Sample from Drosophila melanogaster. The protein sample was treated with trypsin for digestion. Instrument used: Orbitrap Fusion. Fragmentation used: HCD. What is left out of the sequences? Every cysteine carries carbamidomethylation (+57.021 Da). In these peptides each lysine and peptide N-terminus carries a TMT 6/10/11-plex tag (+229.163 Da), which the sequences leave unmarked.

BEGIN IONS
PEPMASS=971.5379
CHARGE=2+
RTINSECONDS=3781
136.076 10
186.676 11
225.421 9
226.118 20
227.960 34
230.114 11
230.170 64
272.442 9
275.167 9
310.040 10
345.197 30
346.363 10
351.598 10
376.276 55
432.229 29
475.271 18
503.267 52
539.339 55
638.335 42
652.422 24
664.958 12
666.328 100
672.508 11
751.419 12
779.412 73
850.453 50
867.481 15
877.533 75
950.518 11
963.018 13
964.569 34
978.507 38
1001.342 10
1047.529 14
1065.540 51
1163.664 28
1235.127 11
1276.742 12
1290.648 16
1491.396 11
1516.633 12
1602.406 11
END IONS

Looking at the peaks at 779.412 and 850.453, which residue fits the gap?
The observed gap, 71.041, agrees with the residue mass of alanine (A), 71.037.

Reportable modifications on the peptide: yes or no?
No, there is none to report.

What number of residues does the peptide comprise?
Peptide length = 13 residues.

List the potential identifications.
DSAYLAQSPQLYK (confidence 0.99)

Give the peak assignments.
136.076 [imm. Y] | 226.118 [int(PQ)] | 230.170 [tag ion] | 345.197 [b1+] | 376.276 [y1+] | 432.229 [b2+] | 475.271 [a3+] | 503.267 [b3+] | 539.339 [y2+] | 638.335 [a4+] | 652.422 [y3+] | 666.328 [b4+] | 751.419 [a5+] | 779.412 [b5+] | 850.453 [b6+] | 877.533 [y5+] | 950.518 [a7+] | 963.018 [prec-NH3++] | 964.569 [y6+] | 978.507 [b7+] | 1047.529 [b8-H2O+] | 1065.540 [b8+] | 1163.664 [y8+] | 1276.742 [y9+] | 1290.648 [b10+]

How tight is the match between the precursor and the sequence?
The error is 0.0 ppm relative to the theoretical m/z of 971.5379.